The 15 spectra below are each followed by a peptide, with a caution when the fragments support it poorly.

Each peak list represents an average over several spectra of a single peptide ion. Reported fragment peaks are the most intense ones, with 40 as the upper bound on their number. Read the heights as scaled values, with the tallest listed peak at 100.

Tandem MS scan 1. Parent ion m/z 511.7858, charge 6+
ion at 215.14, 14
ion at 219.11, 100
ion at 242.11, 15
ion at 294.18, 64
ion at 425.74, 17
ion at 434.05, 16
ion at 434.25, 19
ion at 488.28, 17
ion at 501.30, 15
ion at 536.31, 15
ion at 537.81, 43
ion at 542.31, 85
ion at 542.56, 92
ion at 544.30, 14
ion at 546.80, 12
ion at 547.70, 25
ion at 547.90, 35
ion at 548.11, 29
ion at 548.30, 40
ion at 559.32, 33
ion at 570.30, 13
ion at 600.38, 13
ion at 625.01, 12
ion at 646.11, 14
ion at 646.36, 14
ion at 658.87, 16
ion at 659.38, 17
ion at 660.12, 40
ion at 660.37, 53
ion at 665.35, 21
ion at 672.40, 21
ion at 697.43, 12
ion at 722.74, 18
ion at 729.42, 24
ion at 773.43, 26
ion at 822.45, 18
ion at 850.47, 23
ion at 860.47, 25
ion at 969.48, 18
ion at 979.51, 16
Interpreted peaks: 294.18 -> y(2) | 536.31 -> y(4) | 665.35 -> y(5) | 850.47 -> y(7) | 425.74 -> y(7)++ | 979.51 -> y(8) | 546.80 -> y(9)++ | 722.74 -> y(18)+++ | 219.11 -> b(2) | 242.11 -> internal PGS
Plausible peptides:
#1 AFLPGSLVDVRPVRDTLHLEGKELEFK, probability 90%
PTMs: none
Source protein: Small ribosomal subunit protein bS1 (rpsA, P0AG67)
Location: 129-155
Organism: Escherichia coli
Residues the ladder does not order: A1-F2, L3-D9, V10-H18, G21-K22, L24-E25, F26-K27

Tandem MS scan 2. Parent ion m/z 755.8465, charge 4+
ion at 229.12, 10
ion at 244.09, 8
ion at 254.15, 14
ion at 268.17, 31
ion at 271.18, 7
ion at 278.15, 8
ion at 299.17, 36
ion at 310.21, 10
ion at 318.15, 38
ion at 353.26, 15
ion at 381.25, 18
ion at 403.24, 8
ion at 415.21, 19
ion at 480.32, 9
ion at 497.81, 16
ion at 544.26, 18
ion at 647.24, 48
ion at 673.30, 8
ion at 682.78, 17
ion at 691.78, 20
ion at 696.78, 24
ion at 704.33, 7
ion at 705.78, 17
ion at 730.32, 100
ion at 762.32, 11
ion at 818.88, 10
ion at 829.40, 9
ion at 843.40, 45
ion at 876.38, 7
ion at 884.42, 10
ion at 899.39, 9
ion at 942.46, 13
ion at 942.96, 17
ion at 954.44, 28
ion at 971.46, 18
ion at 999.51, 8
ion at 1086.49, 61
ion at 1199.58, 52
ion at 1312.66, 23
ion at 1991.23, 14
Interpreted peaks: 278.15 -> y(2) | 415.21 -> y(3) | 544.26 -> y(4) | 673.30 -> y(5) | 730.32 -> y(6) | 843.40 -> y(7) | 971.46 -> y(8) | 1086.49 -> y(9) | 1199.58 -> y(10) | 1312.66 -> y(11) | 299.17 -> b(3) | 682.78 -> b(12)++ | 954.44 -> y(8)-NH3 | 271.18 -> a(3) | 229.12 -> internal LD | 244.09 -> internal DQ | 268.17 -> internal LPG
Plausible peptides:
#1 ANLPGY[Phospho]LGNC[Carbamidomethyl]HSSGTVILDQLGEEHMK, probability 35%
#2 ANLPGYLGNC[Carbamidomethyl]HS[Phospho]SGTVILDQLGEEHMK, probability 25%
#3 ANLPGYLGNC[Carbamidomethyl]HSS[Phospho]GTVILDQLGEEHMK, probability 15%
#4 ANLPGYLGNC[Carbamidomethyl]HSSGT[Phospho]VILDQLGEEHMK, probability 15%
Source protein: Phosphopentomutase (deoB, P0A6K6)
Location: 136-162
Organism: Escherichia coli

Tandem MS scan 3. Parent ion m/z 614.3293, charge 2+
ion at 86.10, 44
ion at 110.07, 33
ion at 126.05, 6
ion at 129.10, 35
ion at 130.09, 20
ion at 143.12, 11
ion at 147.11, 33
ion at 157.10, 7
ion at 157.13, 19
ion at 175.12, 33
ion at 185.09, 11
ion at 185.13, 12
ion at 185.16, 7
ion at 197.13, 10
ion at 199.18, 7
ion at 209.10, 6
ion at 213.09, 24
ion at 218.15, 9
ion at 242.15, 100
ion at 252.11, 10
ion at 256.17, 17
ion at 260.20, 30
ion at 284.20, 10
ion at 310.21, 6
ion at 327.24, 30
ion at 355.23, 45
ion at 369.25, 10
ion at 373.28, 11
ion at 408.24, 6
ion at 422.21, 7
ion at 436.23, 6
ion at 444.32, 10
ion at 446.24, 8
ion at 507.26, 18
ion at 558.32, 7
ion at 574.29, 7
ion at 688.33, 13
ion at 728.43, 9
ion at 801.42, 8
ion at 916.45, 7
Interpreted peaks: 147.11 -> y(1) | 218.15 -> y(2) | 422.21 -> y(4) | 185.13 -> b(2) | 436.23 -> b(4) | 129.10 -> y(1)-H2O | 130.09 -> y(1)-NH3 | 558.32 -> y(6)-CH4SO | 728.43 -> y(8)-CH4SO | 157.13 -> a(2) | 408.24 -> a(4) | 86.10 -> immonium L/I | 110.07 -> immonium H
Plausible peptides:
#1 ALNHAVSLGM[Oxidation]AK, probability 99%
PTMs: oxidation on M10
Source protein: 7-cyano-7-deazaguanine synthase (queC, P77756)
Location: 141-152
Organism: Escherichia coli
Residues the ladder does not order: A1-L2, N3-H4, A5-L8, G9-M10

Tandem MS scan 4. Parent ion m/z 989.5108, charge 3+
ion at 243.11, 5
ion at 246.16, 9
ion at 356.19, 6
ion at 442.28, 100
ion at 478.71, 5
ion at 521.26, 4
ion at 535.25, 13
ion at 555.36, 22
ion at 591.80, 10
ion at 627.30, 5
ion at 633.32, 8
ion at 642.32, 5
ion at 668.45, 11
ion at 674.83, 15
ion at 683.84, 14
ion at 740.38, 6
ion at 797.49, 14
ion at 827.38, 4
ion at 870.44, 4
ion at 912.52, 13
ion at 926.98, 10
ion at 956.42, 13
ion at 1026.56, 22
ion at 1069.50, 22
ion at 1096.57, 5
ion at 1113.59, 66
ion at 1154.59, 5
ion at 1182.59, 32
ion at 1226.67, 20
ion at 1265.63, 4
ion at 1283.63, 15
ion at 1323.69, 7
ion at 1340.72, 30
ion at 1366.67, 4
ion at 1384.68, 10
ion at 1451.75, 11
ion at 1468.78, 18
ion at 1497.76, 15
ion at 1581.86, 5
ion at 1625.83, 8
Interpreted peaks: 246.16 -> y(2) | 442.28 -> y(4) | 555.36 -> y(5) | 668.45 -> y(6) | 797.49 -> y(7) | 912.52 -> y(8) | 1026.56 -> y(9) | 1113.59 -> y(10) | 1226.67 -> y(11) | 243.11 -> b(3) | 827.38 -> b(8) | 956.42 -> b(9) | 478.71 -> b(9)++ | 1069.50 -> b(10) | 535.25 -> b(10)++ | 1182.59 -> b(11) | 591.80 -> b(11)++ | 1283.63 -> b(12) | 642.32 -> b(12)++ | 1384.68 -> b(13) | 1497.76 -> b(14) | 1625.83 -> b(15) | 1096.57 -> y(10)-NH3 | 1323.69 -> y(12)-H2O | 1451.75 -> y(13)-H2O | 1265.63 -> b(12)-H2O | 633.32 -> b(12)-H2O++ | 1366.67 -> b(13)-H2O | 683.84 -> b(13)-H2O++ | 740.38 -> b(14)-H2O++ | 1154.59 -> a(11)
Plausible peptides:
#1 AGNDANRQELLTTLQN[Deamidated]LSNDELLPVAR, probability 98%
PTMs: deamidation on N16
Source protein: Phosphoenolpyruvate carboxylase (ppc, P00864)
Location: 47-73
Organism: Escherichia coli
Residues the ladder does not order: A1-N3, D4-Q8, P24-V25, A26-R27

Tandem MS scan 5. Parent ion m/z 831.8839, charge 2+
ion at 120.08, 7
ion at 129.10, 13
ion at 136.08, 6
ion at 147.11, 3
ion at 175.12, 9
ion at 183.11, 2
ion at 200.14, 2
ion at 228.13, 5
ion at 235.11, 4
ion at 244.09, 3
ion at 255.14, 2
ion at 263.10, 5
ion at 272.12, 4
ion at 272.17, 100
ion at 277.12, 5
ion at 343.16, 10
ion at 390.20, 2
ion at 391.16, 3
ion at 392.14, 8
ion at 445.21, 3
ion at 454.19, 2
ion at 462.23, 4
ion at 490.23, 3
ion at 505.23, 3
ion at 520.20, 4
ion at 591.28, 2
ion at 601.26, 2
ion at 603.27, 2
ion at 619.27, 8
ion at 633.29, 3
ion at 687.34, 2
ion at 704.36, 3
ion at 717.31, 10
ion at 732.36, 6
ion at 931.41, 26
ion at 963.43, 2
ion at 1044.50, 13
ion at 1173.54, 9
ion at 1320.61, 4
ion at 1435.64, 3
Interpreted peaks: 175.12 -> y(1) | 272.17 -> y(2) | 603.27 -> y(5) | 717.31 -> y(6) | 931.41 -> y(8) | 1044.50 -> y(9) | 1173.54 -> y(10) | 1320.61 -> y(11) | 1435.64 -> y(12) | 228.13 -> b(3) | 343.16 -> b(4) | 490.23 -> b(5) | 619.27 -> b(6) | 732.36 -> b(7) | 255.14 -> y(2)-NH3 | 601.26 -> b(6)-H2O | 200.14 -> a(3) | 462.23 -> a(5) | 591.28 -> a(6) | 704.36 -> a(7) | 235.11 -> internal DF-CO | 244.09 -> internal NE | 263.10 -> internal DF | 272.12 -> internal GVD | 277.12 -> internal FE | 390.20 -> internal FEI | 392.14 -> internal DFE | 505.23 -> internal DFEI | 120.08 -> immonium F
Plausible peptides:
#1 AGVDFEIVN[Deamidated]NESDPR, probability 95%
PTMs: deamidation on N9
Source protein: NADP-dependent malic enzyme (maeB, P76558)
Location: 492-506
Organism: Escherichia coli
Residues the ladder does not order: A1-V3, V8-N9, E11-D13

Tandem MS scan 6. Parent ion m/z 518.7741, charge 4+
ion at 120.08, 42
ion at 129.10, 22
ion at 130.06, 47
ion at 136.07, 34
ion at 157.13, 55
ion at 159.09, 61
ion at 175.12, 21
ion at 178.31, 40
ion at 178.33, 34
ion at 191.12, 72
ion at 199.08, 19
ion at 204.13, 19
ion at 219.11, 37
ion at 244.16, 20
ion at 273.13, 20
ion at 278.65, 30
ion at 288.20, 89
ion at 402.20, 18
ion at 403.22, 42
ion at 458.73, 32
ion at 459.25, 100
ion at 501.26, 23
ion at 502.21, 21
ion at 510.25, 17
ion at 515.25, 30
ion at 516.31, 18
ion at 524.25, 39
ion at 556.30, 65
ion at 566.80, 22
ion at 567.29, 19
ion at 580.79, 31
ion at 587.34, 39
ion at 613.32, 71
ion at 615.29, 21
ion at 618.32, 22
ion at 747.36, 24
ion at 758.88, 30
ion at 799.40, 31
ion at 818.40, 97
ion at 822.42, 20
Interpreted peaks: 204.13 -> y(2) | 459.25 -> y(5) | 556.30 -> y(6) | 278.65 -> y(6)++ | 613.32 -> y(7) | 799.40 -> y(8) | 458.73 -> b(9)++ | 524.25 -> b(10)++ | 580.79 -> b(11)++ | 758.88 -> b(14)++ | 129.10 -> y(1)-H2O | 515.25 -> b(10)-H2O++ | 157.13 -> a(2) | 159.09 -> immonium W
Plausible peptides:
#1 AIEAGHLHSMILWGPPGTGK, probability 90%
PTMs: none
Source protein: Replication-associated recombination protein A (rarA, P0AAZ4)
Location: 44-63
Organism: Escherichia coli
Residues the ladder does not order: A1-S9, P16-T18, G19-K20

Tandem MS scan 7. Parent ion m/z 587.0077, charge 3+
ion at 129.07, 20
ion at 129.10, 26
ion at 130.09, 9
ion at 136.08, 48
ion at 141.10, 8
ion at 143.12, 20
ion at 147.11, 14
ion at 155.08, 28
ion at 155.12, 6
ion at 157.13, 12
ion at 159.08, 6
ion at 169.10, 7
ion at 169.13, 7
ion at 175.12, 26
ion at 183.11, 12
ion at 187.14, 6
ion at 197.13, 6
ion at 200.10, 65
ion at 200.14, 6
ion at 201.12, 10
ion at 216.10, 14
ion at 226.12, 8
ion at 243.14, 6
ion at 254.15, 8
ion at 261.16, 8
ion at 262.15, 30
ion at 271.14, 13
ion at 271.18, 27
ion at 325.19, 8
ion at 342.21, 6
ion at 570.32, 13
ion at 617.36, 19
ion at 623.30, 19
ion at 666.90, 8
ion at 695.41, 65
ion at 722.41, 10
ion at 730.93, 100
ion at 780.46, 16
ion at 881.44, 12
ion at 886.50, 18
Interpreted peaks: 175.12 -> y(1) | 617.36 -> y(11)++ | 666.90 -> y(12)++ | 695.41 -> y(13)++ | 730.93 -> y(14)++ | 780.46 -> y(15)++ | 129.07 -> b(2) | 200.10 -> b(3) | 722.41 -> y(14)-NH3++ | 169.13 -> internal PV-CO | 197.13 -> internal PV
Plausible peptides:
#1 AGAVAGVSHLRNPVLAAR, probability 90%
PTMs: none
Source protein: Isoaspartyl peptidase (iaaA, P37595)
Location: 94-111
Organism: Escherichia coli
Residues the ladder does not order: A1-G2, S8-A17

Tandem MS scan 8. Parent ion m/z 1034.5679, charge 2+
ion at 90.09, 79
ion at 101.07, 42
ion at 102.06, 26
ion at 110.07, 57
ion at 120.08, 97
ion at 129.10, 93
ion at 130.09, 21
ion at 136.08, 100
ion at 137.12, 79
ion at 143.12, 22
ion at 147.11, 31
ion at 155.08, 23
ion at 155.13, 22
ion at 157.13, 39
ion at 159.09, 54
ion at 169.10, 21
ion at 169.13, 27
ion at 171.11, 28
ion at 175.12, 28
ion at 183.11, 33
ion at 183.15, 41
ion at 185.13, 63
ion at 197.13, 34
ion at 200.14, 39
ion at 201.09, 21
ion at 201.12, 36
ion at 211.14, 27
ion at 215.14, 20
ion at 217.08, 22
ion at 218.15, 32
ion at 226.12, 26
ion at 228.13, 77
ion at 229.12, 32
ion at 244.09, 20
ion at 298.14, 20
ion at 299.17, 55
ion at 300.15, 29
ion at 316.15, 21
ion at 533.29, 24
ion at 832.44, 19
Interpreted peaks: 147.11 -> y(1) | 218.15 -> y(2) | 533.29 -> y(5) | 832.44 -> y(8) | 185.13 -> b(2) | 299.17 -> b(3) | 129.10 -> y(1)-H2O | 130.09 -> y(1)-NH3 | 200.14 -> y(2)-H2O | 201.12 -> y(2)-NH3 | 157.13 -> a(2) | 298.14 -> internal EVS-H2O | 300.15 -> internal VAE | 316.15 -> internal EVS | 101.07 -> immonium Q | 102.06 -> immonium E | 143.12 -> immonium K(ac)
Plausible peptides:
#1 ALNLQDK[Acetyl]QAIVAEVSEVAK, probability 85%
#2 [Acetyl]-ALNLQDKQAIVAEVSEVAK, probability 5%
PTMs: acetylation on K7
Source protein: Large ribosomal subunit protein uL10 (rplJ, P0A7J3)
Location: 2-20
Organism: Escherichia coli
Residues the ladder does not order: A1-L2, L4-V11, A12-V14, S15-V17

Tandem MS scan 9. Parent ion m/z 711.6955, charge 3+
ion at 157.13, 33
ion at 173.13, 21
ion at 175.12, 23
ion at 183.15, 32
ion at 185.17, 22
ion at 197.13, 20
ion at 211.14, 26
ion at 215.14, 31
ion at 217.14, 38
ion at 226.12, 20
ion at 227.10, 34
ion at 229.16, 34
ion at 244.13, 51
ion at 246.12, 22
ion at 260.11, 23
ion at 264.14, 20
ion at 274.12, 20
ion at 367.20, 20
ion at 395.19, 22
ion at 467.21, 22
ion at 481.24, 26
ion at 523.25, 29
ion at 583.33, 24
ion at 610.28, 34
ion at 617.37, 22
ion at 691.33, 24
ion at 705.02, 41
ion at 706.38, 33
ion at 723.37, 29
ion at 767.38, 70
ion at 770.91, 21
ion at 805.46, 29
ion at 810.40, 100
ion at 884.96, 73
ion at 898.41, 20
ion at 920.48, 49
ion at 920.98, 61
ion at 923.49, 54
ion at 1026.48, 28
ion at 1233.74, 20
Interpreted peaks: 367.20 -> y(3) | 481.24 -> y(4) | 610.28 -> y(5) | 723.37 -> y(6) | 810.40 -> y(7) | 923.49 -> y(8) | 157.13 -> a(2) | 395.19 -> internal PPEA | 523.25 -> internal PPEAQ
Plausible peptides:
#1 ALPPEAQLMMQLSIENGYK, probability 90%
PTMs: none
Source protein: Protease 4 (sppA, P08395)
Location: 468-486
Organism: Escherichia coli
Residues the ladder does not order: A1-Q11, G17-K19

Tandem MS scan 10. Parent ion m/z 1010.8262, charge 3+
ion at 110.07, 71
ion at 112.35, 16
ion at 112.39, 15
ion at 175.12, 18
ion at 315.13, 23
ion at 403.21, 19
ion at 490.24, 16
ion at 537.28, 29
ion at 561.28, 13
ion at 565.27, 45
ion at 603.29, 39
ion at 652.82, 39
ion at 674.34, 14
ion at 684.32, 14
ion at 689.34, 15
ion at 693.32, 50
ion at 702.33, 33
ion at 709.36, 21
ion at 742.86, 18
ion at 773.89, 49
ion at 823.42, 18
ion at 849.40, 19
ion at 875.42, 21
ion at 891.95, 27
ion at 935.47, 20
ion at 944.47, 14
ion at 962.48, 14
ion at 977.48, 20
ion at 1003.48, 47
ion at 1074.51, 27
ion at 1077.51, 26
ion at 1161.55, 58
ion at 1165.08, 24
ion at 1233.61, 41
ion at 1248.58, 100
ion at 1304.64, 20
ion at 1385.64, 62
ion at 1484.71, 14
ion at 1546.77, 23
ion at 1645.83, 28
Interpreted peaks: 175.12 -> y(1) | 403.21 -> y(3) | 490.24 -> y(4) | 561.28 -> y(5) | 689.34 -> y(6) | 875.42 -> y(7) | 1003.48 -> y(9) | 1074.51 -> y(10) | 1161.55 -> y(11) | 1248.58 -> y(12) | 1385.64 -> y(13) | 693.32 -> y(13)++ | 1484.71 -> y(14) | 742.86 -> y(14)++ | 977.48 -> y(19)++ | 1165.08 -> y(22)++ | 1233.61 -> y(23)++ | 315.13 -> b(3) | 565.27 -> b(5) | 702.33 -> b(6) | 849.40 -> b(7) | 962.48 -> b(8) | 1077.51 -> b(9) | 603.29 -> b(11)++ | 1304.64 -> b(12) | 652.82 -> b(12)++ | 709.36 -> b(13)++ | 1546.77 -> b(14) | 773.89 -> b(14)++ | 1645.83 -> b(15) | 823.42 -> b(15)++ | 891.95 -> b(16)++ | 935.47 -> b(17)++ | 684.32 -> b(6)-H2O | 944.47 -> b(8)-H2O | 537.28 -> a(5) | 674.34 -> a(6) | 110.07 -> immonium H
Plausible peptides:
#1 AENLHHFLDAGVLEVHSSAGAWQASPMR, probability 99%
PTMs: none
Source protein: PF03932 family protein CutC (cutC, P67826)
Location: 181-208
Organism: Escherichia coli
Residues the ladder does not order: A1-N3, L4-H5, A10-G11, G20-A21, P26-M27

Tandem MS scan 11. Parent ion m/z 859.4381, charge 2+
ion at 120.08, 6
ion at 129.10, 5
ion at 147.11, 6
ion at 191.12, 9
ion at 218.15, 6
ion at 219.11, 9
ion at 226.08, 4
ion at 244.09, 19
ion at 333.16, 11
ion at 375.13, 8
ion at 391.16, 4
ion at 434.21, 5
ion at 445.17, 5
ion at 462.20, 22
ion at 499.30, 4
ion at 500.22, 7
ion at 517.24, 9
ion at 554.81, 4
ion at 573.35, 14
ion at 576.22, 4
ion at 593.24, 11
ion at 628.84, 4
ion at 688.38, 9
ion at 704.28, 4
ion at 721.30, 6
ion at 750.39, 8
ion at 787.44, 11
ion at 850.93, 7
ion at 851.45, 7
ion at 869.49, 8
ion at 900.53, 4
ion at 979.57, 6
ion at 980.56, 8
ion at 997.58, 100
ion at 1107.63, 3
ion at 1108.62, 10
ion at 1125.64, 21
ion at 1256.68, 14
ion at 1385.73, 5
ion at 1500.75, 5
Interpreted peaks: 147.11 -> y(1) | 218.15 -> y(2) | 573.35 -> y(5) | 688.38 -> y(6) | 787.44 -> y(7) | 900.53 -> y(8) | 997.58 -> y(9) | 499.30 -> y(9)++ | 1125.64 -> y(10) | 1256.68 -> y(11) | 628.84 -> y(11)++ | 1385.73 -> y(12) | 750.39 -> y(13)++ | 219.11 -> b(2) | 333.16 -> b(3) | 462.20 -> b(4) | 593.24 -> b(5) | 721.30 -> b(6) | 129.10 -> y(1)-H2O | 979.57 -> y(9)-H2O | 980.56 -> y(9)-NH3 | 1107.63 -> y(10)-H2O | 1108.62 -> y(10)-NH3 | 554.81 -> y(10)-NH3++ | 445.17 -> b(4)-NH3 | 576.22 -> b(5)-NH3 | 704.28 -> b(6)-NH3 | 191.12 -> a(2) | 434.21 -> a(4) | 850.93 -> parent-NH3++ | 226.08 -> internal NE-H2O | 244.09 -> internal NE | 375.13 -> internal NEM | 391.16 -> internal FNE | 120.08 -> immonium F
Plausible peptides:
#1 AFNEMQPIVDRQAAK, probability 99%
PTMs: none
Source protein: Small ribosomal subunit protein bS20 (rpsT, P0A7U7)
Location: 50-64
Organism: Escherichia coli
Residues the ladder does not order: A1-F2, R11-A13

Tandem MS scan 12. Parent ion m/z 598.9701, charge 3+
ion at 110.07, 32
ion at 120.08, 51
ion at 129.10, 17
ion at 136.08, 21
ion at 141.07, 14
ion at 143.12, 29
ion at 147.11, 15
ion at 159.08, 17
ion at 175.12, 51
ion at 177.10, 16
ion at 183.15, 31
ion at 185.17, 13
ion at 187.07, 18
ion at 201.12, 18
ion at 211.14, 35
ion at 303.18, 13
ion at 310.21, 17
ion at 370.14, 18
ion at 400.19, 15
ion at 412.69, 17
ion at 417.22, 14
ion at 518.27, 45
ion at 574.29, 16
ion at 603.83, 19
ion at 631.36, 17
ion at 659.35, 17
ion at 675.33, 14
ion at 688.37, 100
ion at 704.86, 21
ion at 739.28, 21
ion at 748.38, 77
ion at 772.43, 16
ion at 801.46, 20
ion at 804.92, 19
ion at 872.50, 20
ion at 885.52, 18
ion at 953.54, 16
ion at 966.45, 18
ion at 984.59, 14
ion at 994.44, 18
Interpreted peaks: 175.12 -> y(1) | 303.18 -> y(2) | 417.22 -> y(3) | 518.27 -> y(4) | 631.36 -> y(5) | 688.37 -> y(6) | 801.46 -> y(7) | 872.50 -> y(8) | 704.86 -> y(13)++ | 748.38 -> y(14)++ | 804.92 -> y(15)++ | 187.07 -> b(2) | 994.44 -> b(10) | 400.19 -> y(3)-NH3 | 159.08 -> a(2) | 966.45 -> a(10) | 201.12 -> internal IS
Plausible peptides:
#1 ADISSDQIAAIGITNQR with a sodium ion in place of a proton (+21.982 Da); the site is not settled, probability 99%
Source protein: Glycerol kinase (glpK, P0A6F3)
Location: 68-84
Organism: Escherichia coli

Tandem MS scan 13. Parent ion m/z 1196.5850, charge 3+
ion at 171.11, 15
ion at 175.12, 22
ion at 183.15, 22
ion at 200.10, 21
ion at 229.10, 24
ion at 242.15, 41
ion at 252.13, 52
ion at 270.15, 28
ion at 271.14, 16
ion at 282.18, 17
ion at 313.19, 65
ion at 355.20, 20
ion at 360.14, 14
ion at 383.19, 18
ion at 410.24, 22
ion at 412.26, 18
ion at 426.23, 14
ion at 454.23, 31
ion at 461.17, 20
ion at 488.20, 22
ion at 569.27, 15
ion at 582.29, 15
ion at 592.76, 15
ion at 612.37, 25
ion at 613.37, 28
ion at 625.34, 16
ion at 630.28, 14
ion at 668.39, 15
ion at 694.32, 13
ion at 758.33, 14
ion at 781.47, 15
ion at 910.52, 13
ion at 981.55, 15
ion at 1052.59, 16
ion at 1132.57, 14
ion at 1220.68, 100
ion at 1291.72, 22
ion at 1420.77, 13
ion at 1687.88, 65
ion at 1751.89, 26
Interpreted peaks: 175.12 -> y(1) | 668.39 -> y(6) | 781.47 -> y(7) | 910.52 -> y(8) | 981.55 -> y(9) | 1052.59 -> y(10) | 1220.68 -> y(12) | 1291.72 -> y(13) | 1420.77 -> y(14) | 1751.89 -> y(17) | 630.28 -> b(6) | 758.33 -> b(7) | 1687.88 -> y(17)-CH4SO | 252.13 -> internal PAT-H2O | 270.15 -> internal PAT | 360.14 -> internal PMM | 461.17 -> internal PSM[Oxidation]E | 488.20 -> internal PMMQ | 569.27 -> internal PAQSNA
Plausible peptides:
#1 AAPMMQQPAQSNAAAPATVPSM[Oxidation]EAPAAAEISGHIVR, probability 90%
PTMs: oxidation on M22
Source protein: Biotin carboxyl carrier protein of acetyl-CoA carboxylase (accB, P0ABD8)
Location: 49-84
Organism: Escherichia coli
Residues the ladder does not order: A1-Q6, P8-V19, P20-M22, P25-A26, S31-V35

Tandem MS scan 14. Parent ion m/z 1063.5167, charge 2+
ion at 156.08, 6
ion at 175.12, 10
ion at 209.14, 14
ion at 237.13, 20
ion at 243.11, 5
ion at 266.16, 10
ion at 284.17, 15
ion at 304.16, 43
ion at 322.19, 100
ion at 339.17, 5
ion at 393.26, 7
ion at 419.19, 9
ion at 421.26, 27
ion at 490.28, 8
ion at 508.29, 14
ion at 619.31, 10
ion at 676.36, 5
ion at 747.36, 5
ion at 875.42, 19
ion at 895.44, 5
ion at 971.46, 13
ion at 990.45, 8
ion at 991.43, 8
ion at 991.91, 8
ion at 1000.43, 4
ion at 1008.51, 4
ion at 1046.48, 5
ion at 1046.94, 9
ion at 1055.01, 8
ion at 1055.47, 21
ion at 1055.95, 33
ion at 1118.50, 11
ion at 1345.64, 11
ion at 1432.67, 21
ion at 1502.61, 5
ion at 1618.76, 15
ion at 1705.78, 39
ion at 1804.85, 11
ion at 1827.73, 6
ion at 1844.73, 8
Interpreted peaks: 175.12 -> y(1) | 304.16 -> y(2) | 419.19 -> y(3) | 619.31 -> y(5) | 747.36 -> y(6) | 875.42 -> y(7) | 990.45 -> y(8) | 1118.50 -> y(9) | 1345.64 -> y(11) | 1432.67 -> y(12) | 1618.76 -> y(13) | 1705.78 -> y(14) | 1804.85 -> y(15) | 971.46 -> y(16)++ | 322.19 -> b(3) | 421.26 -> b(4) | 508.29 -> b(5) | 895.44 -> b(8) | 1008.51 -> b(9) | 490.28 -> b(5)-H2O | 676.36 -> b(6)-H2O | 393.26 -> a(4) | 1055.01 -> parent-NH3++ | 209.14 -> internal HV-CO | 237.13 -> internal HV
Plausible peptides:
#1 ALHVSWSNLQDQQSIDER, probability 99%
PTMs: none
Source protein: UPF0304 protein YfbU (yfbU, P0A8W8)
Location: 71-88
Organism: Escherichia coli
Residues the ladder does not order: A1-L2, S14-I15

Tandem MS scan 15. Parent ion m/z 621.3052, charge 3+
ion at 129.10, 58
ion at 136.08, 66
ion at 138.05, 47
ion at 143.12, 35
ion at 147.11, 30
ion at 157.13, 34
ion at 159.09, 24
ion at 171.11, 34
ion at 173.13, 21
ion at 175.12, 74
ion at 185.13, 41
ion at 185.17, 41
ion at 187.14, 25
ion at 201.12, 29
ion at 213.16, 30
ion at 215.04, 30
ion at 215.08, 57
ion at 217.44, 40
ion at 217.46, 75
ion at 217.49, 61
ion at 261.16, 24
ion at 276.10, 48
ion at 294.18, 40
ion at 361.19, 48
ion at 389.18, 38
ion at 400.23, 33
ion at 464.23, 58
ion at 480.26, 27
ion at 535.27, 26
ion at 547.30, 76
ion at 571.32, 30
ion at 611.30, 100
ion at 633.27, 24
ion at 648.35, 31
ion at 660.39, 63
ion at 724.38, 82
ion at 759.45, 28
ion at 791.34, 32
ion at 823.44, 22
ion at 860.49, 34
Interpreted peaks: 175.12 -> y(1) | 464.23 -> y(4) | 611.30 -> y(5) | 724.38 -> y(6) | 823.44 -> y(7) | 276.10 -> b(3) | 389.18 -> b(4) | 791.34 -> b(8) | 400.23 -> y(4)-CH4SO | 547.30 -> y(5)-CH4SO | 660.39 -> y(6)-CH4SO | 759.45 -> y(7)-CH4SO | 860.49 -> y(8)-CH4SO | 361.19 -> a(4)
Plausible peptides:
#1 AM[Oxidation]GIPSSMFTVIFAM[Oxidation]AR, probability 95%
PTMs: oxidation on M2 and oxidation on M15
Source protein: Citrate synthase (gltA, P0ABH7)
Location: 372-388
Organism: Escherichia coli
Residues the ladder does not order: A1-G3, P5-M8, F9-T10, A14-A16

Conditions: Species of origin: Escherichia coli. The method of fragmentation was HCD.